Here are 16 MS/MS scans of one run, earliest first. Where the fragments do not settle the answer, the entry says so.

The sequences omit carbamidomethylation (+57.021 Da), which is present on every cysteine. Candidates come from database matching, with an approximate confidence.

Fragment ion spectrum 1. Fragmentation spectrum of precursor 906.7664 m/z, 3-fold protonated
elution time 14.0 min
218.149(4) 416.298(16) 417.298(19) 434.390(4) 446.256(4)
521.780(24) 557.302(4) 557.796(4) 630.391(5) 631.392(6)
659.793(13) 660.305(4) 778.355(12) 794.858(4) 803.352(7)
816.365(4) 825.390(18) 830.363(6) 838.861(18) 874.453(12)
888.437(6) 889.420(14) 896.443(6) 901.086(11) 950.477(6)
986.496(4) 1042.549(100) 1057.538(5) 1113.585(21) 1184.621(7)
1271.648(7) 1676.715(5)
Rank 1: not identified
Observed mass: 2717.277 Da

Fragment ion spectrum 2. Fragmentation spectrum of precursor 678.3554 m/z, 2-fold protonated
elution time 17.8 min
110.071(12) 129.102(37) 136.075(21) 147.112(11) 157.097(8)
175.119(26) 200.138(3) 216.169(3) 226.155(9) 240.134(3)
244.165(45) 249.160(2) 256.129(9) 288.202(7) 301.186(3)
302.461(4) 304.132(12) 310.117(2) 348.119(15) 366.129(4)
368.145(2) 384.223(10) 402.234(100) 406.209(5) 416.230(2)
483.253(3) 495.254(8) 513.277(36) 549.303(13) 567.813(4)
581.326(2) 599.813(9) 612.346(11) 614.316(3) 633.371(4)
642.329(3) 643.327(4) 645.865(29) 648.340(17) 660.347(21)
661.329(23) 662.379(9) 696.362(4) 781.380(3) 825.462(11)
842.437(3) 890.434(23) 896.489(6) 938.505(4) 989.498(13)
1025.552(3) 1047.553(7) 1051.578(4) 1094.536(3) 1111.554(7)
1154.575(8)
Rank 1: no reliable match
Observed mass: 1354.696 Da

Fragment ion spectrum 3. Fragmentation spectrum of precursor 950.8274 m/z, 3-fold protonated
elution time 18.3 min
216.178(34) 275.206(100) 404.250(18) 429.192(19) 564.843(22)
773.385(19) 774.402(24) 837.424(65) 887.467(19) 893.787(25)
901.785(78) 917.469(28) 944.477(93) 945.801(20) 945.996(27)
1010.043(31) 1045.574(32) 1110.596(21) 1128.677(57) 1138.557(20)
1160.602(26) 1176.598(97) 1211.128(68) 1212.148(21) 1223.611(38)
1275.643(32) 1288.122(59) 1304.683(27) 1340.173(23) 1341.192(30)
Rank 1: unknown
Observed mass: 2849.460 Da

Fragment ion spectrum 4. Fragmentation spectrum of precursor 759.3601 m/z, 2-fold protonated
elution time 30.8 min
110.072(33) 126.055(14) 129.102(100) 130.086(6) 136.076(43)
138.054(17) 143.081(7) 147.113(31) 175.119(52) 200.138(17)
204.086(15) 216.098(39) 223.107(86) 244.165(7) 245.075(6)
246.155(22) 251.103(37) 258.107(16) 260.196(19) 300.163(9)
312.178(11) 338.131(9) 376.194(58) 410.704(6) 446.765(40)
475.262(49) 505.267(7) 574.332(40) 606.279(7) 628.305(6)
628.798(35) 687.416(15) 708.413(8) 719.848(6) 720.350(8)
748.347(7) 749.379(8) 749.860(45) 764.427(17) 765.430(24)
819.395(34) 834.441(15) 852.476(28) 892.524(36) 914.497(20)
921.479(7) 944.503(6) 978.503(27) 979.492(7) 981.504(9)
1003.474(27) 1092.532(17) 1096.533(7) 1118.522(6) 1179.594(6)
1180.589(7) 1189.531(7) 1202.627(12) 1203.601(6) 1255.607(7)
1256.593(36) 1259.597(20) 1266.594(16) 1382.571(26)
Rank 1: SYSSNGSM[Oxidation]IVVSNR at M+1
Assignment confidence: 90%
Competing matches: none
PTMs: oxidation on M8; Intensity explained: 39%; Backbone bonds with an ion: 11 of 13; Observed mass: 1516.706 Da (M+1 peak); Stretches of unproven order: S1-Y2, S12-N13
Fragment assignments:
110.072(33)[n/a] 126.055(14)[n/a] 129.102(100)[n/a] 130.086(6)[n/a] 136.076(43)[immonium Y]
138.054(17)[n/a] 143.081(7)[n/a] 147.113(31)[n/a] 175.119(52)[y1+] 200.138(17)[n/a]
204.086(15)[n/a] 216.098(39)[n/a] 223.107(86)[a2+] 244.165(7)[n/a] 245.075(6)[n/a]
246.155(22)[n/a] 251.103(37)[b2+] 258.107(16)[n/a] 260.196(19)[n/a] 300.163(9)[n/a]
312.178(11)[n/a] 338.131(9)[b3+] 376.194(58)[y3+] 410.704(6)[n/a] 446.765(40)[n/a]
475.262(49)[y4+] 505.267(7)[n/a] 574.332(40)[y5+] 606.279(7)[n/a] 628.305(6)[n/a]
628.798(35)[n/a] 687.416(15)[y6+] 708.413(8)[n/a] 719.848(6)[n/a] 720.350(8)[n/a]
748.347(7)[n/a] 749.379(8)[n/a] 749.860(45)[precursor-H2O++] 764.427(17)[n/a] 765.430(24)[n/a]
819.395(34)[n/a] 834.441(15)[y7+] 852.476(28)[n/a] 892.524(36)[n/a] 914.497(20)[n/a]
921.479(7)[y8+] 944.503(6)[n/a] 978.503(27)[y9+] 979.492(7)[n/a] 981.504(9)[n/a]
1003.474(27)[n/a] 1092.532(17)[y10+] 1096.533(7)[n/a] 1118.522(6)[n/a] 1179.594(6)[y11+]
1180.589(7)[y11+ iso1] 1189.531(7)[n/a] 1202.627(12)[n/a] 1203.601(6)[n/a] 1255.607(7)[n/a]
1256.593(36)[n/a] 1259.597(20)[n/a] 1266.594(16)[y12+] 1382.571(26)[n/a]

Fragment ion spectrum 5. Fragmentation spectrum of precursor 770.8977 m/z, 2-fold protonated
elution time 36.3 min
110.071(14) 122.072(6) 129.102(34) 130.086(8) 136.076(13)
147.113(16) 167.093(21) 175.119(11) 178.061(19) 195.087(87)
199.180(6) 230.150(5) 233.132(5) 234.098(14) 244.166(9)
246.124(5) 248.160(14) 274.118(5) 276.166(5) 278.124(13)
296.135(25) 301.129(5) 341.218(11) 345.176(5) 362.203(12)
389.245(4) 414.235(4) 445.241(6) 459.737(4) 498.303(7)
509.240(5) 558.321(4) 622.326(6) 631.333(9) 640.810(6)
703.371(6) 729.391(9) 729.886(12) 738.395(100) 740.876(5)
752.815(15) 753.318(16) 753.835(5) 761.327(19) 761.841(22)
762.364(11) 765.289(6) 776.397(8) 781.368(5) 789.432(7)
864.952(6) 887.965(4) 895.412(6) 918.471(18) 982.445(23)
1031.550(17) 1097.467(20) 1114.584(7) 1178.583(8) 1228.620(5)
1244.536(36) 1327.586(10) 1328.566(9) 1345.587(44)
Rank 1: KEDLKDM[Oxidation]EIYIK
Assignment confidence: 35%
Competing matches: none
Observed mass: 1539.781 Da
Fragment assignments:
110.071(14)[n/a] 122.072(6)[n/a] 129.102(34)[y1-H2O+] 130.086(8)[y1-NH3+] 136.076(13)[immonium Y]
147.113(16)[y1+] 167.093(21)[n/a] 175.119(11)[n/a] 178.061(19)[n/a] 195.087(87)[n/a]
199.180(6)[n/a] 230.150(5)[a2+] 233.132(5)[n/a] 234.098(14)[n/a] 244.166(9)[n/a]
246.124(5)[n/a] 248.160(14)[n/a] 274.118(5)[n/a] 276.166(5)[n/a] 278.124(13)[n/a]
296.135(25)[n/a] 301.129(5)[n/a] 341.218(11)[n/a] 345.176(5)[a3+] 362.203(12)[n/a]
389.245(4)[n/a] 414.235(4)[n/a] 445.241(6)[n/a] 459.737(4)[n/a] 498.303(7)[n/a]
509.240(5)[n/a] 558.321(4)[n/a] 622.326(6)[n/a] 631.333(9)[n/a] 640.810(6)[n/a]
703.371(6)[n/a] 729.391(9)[b6+] 729.886(12)[n/a] 738.395(100)[n/a] 740.876(5)[n/a]
752.815(15)[n/a] 753.318(16)[n/a] 753.835(5)[n/a] 761.327(19)[n/a] 761.841(22)[n/a]
762.364(11)[n/a] 765.289(6)[n/a] 776.397(8)[n/a] 781.368(5)[n/a] 789.432(7)[n/a]
864.952(6)[n/a] 887.965(4)[n/a] 895.412(6)[n/a] 918.471(18)[n/a] 982.445(23)[n/a]
1031.550(17)[n/a] 1097.467(20)[n/a] 1114.584(7)[n/a] 1178.583(8)[n/a] 1228.620(5)[n/a]
1244.536(36)[n/a] 1327.586(10)[n/a] 1328.566(9)[n/a] 1345.587(44)[n/a]
Probably co-isolated: GHTFDSNCMTLTR, 2+, precursor 770.34. Ions: y1+ 175.119, b2+ 195.087, y2+ 276.166, b3+ 296.135, y6+ 781.368, y7+ 895.412, y8+ 982.445, y9+ 1097.467, y10+ 1244.536, y11+ 1345.587

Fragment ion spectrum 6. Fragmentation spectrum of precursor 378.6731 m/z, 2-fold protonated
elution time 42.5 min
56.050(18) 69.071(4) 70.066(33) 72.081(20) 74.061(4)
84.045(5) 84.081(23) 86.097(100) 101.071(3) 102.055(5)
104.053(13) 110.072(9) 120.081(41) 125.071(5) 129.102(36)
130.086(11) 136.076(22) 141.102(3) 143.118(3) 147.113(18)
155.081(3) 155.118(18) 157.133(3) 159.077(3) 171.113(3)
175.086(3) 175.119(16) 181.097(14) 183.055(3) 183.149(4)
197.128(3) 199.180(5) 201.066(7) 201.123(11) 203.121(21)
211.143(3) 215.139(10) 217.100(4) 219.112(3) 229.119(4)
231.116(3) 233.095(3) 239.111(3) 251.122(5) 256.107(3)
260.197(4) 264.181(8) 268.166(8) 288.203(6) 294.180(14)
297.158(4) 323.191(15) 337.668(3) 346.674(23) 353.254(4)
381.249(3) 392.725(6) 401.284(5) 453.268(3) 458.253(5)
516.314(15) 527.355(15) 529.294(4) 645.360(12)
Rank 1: unknown
Observed mass: 755.332 Da

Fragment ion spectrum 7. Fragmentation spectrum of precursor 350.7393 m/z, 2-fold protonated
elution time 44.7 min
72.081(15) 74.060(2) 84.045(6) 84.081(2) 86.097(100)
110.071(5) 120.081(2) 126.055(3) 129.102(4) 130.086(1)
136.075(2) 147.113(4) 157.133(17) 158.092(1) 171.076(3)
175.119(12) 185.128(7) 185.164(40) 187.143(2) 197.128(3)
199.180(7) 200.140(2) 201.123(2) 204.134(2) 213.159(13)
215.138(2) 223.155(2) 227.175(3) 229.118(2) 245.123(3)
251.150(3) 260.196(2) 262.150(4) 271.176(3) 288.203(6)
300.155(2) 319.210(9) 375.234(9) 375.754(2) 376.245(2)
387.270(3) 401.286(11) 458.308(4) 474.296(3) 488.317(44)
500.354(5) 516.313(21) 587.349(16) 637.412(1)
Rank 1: none found
Observed mass: 699.464 Da

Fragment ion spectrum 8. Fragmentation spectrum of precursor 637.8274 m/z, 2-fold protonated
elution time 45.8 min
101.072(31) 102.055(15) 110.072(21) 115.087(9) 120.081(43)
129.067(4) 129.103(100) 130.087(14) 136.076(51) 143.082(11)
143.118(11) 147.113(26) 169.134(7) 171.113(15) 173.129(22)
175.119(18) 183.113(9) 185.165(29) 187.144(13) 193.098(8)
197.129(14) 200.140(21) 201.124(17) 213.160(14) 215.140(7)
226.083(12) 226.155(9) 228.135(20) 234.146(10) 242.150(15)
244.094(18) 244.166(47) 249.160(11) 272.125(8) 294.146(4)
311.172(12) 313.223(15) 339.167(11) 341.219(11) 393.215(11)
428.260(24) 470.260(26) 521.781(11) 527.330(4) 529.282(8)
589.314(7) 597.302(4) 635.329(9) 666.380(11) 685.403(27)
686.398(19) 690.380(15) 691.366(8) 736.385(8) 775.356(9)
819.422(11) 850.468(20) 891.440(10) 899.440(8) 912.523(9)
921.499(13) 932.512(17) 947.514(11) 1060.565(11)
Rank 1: unidentified
Observed mass: 1273.640 Da

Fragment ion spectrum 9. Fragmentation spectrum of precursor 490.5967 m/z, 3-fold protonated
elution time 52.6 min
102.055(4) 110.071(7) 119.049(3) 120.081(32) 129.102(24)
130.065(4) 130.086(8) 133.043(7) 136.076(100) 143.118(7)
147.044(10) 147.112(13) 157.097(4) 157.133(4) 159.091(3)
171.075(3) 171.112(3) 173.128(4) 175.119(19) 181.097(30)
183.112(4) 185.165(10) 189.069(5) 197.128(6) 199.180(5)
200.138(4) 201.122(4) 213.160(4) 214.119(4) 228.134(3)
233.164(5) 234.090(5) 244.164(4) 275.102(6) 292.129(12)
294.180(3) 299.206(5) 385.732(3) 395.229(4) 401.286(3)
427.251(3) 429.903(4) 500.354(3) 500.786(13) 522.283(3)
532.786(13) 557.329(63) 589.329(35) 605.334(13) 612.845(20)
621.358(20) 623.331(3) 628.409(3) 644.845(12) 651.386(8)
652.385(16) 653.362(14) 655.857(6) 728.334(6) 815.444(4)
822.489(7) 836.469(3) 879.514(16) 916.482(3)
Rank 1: unknown
Observed mass: 1468.768 Da

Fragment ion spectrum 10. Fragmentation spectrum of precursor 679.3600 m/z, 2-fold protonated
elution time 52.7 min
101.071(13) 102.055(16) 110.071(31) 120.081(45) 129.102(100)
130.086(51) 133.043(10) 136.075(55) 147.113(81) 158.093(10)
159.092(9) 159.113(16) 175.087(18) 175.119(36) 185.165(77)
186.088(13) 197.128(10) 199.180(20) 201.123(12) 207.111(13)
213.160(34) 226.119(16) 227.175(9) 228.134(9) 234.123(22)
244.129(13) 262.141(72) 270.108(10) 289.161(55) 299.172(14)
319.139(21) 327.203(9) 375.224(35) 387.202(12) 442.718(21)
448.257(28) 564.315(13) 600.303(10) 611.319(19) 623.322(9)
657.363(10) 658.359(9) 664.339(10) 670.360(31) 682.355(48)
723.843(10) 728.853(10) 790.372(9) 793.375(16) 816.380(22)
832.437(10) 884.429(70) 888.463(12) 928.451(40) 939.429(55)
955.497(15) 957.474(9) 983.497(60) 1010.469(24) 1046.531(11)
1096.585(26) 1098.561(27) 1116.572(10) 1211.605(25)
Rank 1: none found
Observed mass: 1356.705 Da

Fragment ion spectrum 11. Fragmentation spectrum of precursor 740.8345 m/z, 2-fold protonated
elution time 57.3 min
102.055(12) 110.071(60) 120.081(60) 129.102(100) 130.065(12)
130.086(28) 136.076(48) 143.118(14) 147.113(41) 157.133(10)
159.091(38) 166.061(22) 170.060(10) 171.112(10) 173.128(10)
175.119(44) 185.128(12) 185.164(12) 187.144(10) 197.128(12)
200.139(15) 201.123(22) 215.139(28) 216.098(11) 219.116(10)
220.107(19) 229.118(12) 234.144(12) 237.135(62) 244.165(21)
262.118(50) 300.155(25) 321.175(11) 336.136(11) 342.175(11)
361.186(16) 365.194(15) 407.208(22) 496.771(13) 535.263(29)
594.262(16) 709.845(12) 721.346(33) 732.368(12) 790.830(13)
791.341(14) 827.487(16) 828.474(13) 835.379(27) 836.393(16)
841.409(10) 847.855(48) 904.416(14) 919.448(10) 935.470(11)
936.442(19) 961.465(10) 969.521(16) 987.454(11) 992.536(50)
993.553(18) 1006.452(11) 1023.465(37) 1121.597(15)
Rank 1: not identified
Observed mass: 1479.654 Da

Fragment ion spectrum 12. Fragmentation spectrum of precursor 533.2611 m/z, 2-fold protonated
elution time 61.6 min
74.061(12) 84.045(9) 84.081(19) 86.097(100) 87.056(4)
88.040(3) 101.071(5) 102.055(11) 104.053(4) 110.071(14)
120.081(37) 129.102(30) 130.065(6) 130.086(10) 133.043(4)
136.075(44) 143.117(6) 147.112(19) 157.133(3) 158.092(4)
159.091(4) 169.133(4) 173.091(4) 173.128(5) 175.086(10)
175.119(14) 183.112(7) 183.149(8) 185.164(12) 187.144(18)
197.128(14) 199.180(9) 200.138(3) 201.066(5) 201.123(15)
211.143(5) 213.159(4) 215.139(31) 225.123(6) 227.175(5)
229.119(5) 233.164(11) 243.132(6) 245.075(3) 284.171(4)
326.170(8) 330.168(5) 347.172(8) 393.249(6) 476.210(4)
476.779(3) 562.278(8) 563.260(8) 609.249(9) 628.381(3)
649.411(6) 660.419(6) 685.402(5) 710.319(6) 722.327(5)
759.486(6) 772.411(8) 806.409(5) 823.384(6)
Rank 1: not identified
Observed mass: 1064.508 Da

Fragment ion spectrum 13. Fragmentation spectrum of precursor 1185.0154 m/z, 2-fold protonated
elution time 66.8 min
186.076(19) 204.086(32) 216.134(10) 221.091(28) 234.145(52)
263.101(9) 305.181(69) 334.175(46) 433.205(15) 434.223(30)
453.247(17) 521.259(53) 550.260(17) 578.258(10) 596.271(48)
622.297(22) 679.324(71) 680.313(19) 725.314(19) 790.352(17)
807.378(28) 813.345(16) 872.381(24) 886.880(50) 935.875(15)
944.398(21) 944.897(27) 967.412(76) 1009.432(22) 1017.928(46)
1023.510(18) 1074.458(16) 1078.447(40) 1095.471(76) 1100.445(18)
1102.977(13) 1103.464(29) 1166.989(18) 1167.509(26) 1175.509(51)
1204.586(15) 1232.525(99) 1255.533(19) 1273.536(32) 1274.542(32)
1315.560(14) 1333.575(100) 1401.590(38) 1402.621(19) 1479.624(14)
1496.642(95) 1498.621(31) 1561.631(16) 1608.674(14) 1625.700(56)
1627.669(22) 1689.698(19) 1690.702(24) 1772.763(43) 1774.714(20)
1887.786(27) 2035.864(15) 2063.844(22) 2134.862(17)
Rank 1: no reliable match
Observed mass: 2368.016 Da

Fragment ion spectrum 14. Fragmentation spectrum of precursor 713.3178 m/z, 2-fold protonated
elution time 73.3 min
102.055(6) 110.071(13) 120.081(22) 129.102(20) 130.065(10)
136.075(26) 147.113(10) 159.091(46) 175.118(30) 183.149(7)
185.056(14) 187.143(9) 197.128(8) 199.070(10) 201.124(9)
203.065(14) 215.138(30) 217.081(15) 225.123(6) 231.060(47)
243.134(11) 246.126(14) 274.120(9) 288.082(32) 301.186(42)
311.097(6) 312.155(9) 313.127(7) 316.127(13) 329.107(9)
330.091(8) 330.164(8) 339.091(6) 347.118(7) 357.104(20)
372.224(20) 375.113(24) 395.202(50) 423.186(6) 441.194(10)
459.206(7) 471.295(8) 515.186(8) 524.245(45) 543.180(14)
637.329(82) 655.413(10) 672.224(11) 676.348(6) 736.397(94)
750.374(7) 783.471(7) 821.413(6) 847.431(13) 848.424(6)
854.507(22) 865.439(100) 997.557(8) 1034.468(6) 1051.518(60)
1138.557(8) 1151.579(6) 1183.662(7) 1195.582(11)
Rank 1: no reliable match
Observed mass: 1424.621 Da
A peptide near this m/z would explain some peaks: ELSEIAQAIVAPGK, 2+, precursor 713.40. Ions: y1+ 147.113, b2+ 243.134, y3+ 301.186, b3+ 330.164, y4+ 372.224, b4+ 459.206, y5+ 471.295, y7+ 655.413, y8+ 783.471, y9+ 854.507, y12+ 1183.662

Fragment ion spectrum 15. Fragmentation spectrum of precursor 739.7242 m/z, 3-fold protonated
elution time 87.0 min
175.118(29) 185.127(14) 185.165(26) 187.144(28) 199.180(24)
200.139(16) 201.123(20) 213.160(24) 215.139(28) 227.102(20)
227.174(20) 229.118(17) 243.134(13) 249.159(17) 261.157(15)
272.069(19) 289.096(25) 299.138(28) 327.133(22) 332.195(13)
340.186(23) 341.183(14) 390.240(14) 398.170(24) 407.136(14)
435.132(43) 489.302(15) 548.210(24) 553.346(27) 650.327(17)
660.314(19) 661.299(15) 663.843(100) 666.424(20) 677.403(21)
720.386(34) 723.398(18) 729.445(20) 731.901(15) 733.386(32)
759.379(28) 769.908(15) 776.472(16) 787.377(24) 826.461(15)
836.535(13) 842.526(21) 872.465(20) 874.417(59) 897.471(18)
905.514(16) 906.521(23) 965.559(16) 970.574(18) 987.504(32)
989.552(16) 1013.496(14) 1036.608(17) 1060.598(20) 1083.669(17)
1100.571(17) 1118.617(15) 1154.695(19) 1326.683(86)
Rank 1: unknown
Observed mass: 2216.151 Da

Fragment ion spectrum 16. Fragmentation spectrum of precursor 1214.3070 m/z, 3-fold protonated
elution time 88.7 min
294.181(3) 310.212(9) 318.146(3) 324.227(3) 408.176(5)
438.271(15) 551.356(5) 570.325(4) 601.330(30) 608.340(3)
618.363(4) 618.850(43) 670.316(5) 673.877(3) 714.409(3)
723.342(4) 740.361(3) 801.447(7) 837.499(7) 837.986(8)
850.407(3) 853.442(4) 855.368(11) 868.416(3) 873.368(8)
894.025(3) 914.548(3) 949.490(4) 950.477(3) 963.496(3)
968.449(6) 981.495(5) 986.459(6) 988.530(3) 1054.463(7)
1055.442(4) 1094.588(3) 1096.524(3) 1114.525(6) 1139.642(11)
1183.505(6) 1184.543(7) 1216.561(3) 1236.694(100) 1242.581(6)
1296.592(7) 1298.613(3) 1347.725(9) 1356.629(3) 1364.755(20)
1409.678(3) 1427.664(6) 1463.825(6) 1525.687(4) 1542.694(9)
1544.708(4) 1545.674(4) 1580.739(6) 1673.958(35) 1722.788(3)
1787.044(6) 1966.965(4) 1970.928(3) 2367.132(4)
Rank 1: unknown
Observed mass: 3639.899 Da

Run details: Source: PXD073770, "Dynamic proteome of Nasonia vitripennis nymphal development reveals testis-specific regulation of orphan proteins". organism=Nasonia vitripennis. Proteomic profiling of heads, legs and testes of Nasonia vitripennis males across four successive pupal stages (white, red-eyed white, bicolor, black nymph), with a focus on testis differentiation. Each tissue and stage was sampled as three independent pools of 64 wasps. The enzyme used for digestion was trypsin. Measured on Q Exactive HF.